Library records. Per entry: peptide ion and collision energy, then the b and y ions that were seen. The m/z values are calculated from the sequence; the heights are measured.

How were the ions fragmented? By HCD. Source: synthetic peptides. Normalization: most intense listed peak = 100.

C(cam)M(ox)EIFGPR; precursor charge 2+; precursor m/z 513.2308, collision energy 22
175.119	2	y1
272.172	10	y2
308.073	42	b2
329.193	70	y3
433.215	5	y7(2+)
437.116	34	b3
476.262	96	y4
550.200	34	b4
589.346	40	y5
697.268	12	b5
718.388	100	y6
754.290	4	b6
865.424	10	y7

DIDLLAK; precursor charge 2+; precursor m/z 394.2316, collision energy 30
147.113	14	y1
218.150	39	y2
229.118	40	b2
331.234	21	y3
344.145	8	b3
444.318	17	y4
457.229	1	b4
559.345	100	y5
672.429	2	y6

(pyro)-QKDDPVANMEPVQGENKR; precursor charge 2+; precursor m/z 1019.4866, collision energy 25
175.119	9	y1
417.257	4	y3
470.188	14	b4
603.321	6	y5
666.309	10	b6
686.836	1	y12(2+)
731.379	5	y6
737.346	8	b7
784.896	100	y14(2+)
842.410	25	y15(2+)
851.389	4	b8
899.923	4	y16(2+)
927.501	32	y8
982.430	2	b9
1056.543	10	y9
1111.472	12	b10
1187.584	8	y10
1301.627	11	y11
1307.594	2	b12
1372.664	13	y12
1435.652	2	b13
1568.785	6	y14
1863.854	3	b17

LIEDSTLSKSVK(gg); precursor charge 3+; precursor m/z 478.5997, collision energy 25
227.175	86	b2
261.156	71	y1
356.218	7	b3
360.224	11	y2
388.237	3	y6(2+)
438.761	3	y7(2+)
447.256	11	y3
471.245	5	b4
482.277	12	y8(2+)
539.791	12	y9(2+)
558.277	7	b5
575.351	15	y4
604.312	100	y10(2+)
659.325	7	b6
660.854	52	y11(2+)
662.383	89	y5
775.467	35	y6
876.515	19	y7
963.547	20	y8
1074.568	3	b10
1078.574	10	y9

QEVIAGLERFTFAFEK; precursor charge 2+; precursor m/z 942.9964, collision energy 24
147.113	50	y1
276.155	50	y2
357.177	100	b3
423.224	100	y3
494.261	50	y4
731.888	50	b13(2+)
814.446	100	y14(2+)
869.944	100	b15(2+)
1344.695	100	y11
1415.732	50	y12
1462.769	50	b13
1609.837	100	b14

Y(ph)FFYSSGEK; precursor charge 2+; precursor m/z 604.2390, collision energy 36
147.113	83	y1
276.155	9	y2
333.177	49	y3
391.105	61	b2
420.209	52	y4
507.241	100	y5
538.174	21	b3
670.304	12	y6
817.373	28	y7